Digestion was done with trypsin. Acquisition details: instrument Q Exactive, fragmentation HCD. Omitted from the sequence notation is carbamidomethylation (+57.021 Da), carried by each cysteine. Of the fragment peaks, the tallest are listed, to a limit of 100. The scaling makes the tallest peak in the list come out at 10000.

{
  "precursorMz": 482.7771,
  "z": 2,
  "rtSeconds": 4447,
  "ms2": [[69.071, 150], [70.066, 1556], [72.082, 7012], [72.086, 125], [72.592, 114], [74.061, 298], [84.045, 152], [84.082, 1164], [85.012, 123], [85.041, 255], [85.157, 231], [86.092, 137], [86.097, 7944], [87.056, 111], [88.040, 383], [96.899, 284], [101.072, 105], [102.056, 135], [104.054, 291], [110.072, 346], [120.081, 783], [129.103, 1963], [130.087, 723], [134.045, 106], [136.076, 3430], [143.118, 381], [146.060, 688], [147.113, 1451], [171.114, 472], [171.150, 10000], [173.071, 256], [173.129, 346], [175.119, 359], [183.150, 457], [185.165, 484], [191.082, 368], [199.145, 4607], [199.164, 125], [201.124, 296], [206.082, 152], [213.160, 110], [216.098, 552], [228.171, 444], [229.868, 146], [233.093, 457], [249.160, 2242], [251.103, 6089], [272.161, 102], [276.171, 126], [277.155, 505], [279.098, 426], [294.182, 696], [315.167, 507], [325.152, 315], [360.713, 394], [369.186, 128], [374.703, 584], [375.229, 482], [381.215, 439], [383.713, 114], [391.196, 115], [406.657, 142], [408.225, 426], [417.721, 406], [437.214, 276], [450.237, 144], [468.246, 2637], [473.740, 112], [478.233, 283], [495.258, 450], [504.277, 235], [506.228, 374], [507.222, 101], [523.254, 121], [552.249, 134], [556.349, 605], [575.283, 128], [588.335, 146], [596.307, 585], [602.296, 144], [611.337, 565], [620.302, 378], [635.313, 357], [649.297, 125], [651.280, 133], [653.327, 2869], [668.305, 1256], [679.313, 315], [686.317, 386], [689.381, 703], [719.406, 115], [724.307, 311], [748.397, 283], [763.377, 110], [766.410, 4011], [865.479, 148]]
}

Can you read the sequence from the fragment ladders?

Precursor m/z 482.7771 at 2+ works out to 963.540 Da neutral mass.

Starting from water plus a proton (19.018), the y series reads from the C-terminus:
y1 147.113: +128.095 = K
y2 294.182: +147.069 = F
y3 408.225: +114.043 = N
y4 495.258: +87.033 = S
y5 596.307: +101.049 = T
y6 653.327: +57.020 = G
y7 766.410: +113.083 = L/I
y8 865.479: +99.069 = V
From the last y ion up to MH+: 99.07 = V

Matched to VVLGTSNFK, 963.539 Da calc. The masses do not tell L from I, so that choice is not read from the ladders.

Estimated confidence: high
Fragment annotation:
m/z 147.113: y1
m/z 294.182: y2
m/z 408.225: y3
m/z 495.258: y4
m/z 596.307: y5
m/z 653.327: y6
m/z 766.410: y7
m/z 383.713: y7^2
m/z 865.479: y8
m/z 199.145: b2
m/z 129.103: y1-H2O
m/z 130.087: y1-NH3
m/z 276.171: y2-H2O
m/z 277.155: y2-NH3
m/z 391.196: y3-NH3
m/z 478.233: y4-NH3
m/z 635.313: y6-H2O
m/z 748.397: y7-H2O
m/z 374.703: y7-H2O^2
m/z 171.150: a2
m/z 143.118: internal LG-CO
m/z 171.114: internal LG
m/z 185.165: internal VL-CO
m/z 213.160: internal VL
m/z 272.161: internal LGT
m/z 72.082: V immonium
m/z 74.061: T immonium
m/z 84.082: K-NH3 immonium
m/z 86.097: L/I immonium
m/z 87.056: N immonium
m/z 120.081: F immonium